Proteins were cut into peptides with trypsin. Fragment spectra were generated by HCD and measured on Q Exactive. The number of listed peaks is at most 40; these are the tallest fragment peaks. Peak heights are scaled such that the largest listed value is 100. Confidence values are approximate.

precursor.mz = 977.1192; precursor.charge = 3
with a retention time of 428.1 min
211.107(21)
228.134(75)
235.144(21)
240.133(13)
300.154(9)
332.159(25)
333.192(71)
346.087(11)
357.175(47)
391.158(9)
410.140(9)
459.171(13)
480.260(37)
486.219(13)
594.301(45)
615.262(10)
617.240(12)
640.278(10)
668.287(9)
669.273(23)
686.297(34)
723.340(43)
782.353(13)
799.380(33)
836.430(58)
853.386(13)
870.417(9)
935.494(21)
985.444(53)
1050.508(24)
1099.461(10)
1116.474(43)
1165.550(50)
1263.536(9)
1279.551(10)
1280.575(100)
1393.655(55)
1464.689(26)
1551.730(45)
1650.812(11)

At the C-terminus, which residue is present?
Lysine, symbol K.

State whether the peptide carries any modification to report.
Modifications to report: none.

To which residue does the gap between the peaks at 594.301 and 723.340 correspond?
A residue mass of 129.043, that of glutamate (E), matches the observed gap of 129.039.

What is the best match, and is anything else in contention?
NLEEEALADMYVSAIDDDVLENFWK
Chance of being right: 0.99

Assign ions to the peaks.
333.192 is y_2 | 480.260 is y_3 | 594.301 is y_4 | 723.340 is y_5 | 836.430 is y_6 | 935.494 is y_7 | 1050.508 is y_8 | 1165.550 is y_9 | 1280.575 is y_10 | 1393.655 is y_11 | 1464.689 is y_12 | 1551.730 is y_13 | 1650.812 is y_14 | 228.134 is b_2 | 357.175 is b_3 | 486.219 is b_4 | 615.262 is b_5 | 686.297 is b_6 | 799.380 is b_7 | 870.417 is b_8 | 985.444 is b_9 | 1116.474 is b_10 | 1279.551 is b_11 | 1263.536 is y_10-17 | 211.107 is b_2-17 | 668.287 is b_6-18 | 669.273 is b_6-17 | 782.353 is b_7-17 | 853.386 is b_8-17 | 1099.461 is b_10-17 | 300.154 is int LAD | 346.087 is int DDD | 391.158 is int ENF | 410.140 is int DMY | 459.171 is int EEEA

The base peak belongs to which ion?
At m/z 1280.575 the ion is y_10, which denotes the last 10 residues (DDDVLENFWK), charge 1+.